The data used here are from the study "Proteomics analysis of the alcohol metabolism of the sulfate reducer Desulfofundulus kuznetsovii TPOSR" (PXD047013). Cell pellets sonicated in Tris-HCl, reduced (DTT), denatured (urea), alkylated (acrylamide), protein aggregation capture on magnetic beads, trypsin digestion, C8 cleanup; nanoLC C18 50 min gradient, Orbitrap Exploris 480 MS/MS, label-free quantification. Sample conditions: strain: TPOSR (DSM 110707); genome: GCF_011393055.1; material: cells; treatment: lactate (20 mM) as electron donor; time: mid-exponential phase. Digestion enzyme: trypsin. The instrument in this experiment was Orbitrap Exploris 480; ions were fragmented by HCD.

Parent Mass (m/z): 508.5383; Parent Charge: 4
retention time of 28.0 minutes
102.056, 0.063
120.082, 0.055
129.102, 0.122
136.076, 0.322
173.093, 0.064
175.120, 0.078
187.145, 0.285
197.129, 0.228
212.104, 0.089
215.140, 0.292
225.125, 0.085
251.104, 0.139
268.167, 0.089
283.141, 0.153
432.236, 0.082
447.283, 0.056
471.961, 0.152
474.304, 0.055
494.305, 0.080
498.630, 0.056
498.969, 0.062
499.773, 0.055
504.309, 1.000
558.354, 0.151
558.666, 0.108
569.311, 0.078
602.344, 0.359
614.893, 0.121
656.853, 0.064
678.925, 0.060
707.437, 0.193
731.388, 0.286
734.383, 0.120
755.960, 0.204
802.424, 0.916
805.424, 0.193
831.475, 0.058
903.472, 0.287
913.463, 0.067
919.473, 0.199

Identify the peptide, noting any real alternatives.
ELDYPGQIKVTIIRETR (99%)

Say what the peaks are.
y13+++ = 504.31 | imm Y = 136.08 | a2+ = 215.14 | y13++ = 755.96 | y12++ = 707.44 | internal-PGQ = 283.14 | y12+++ = 471.96 | y9++ = 558.35 | y10++ = 614.89 | y14+++ = 558.67 | b2-H2O+ = 225.13 | y8++ = 494.31 | y1+ = 175.12 | a1+ = 102.06 | y11++ = 678.93

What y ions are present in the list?
y1, y8, y9, y10, y11, y12, y13 and y14.

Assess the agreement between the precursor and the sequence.
We calculate m/z 508.5363, so the error is +4.0 ppm.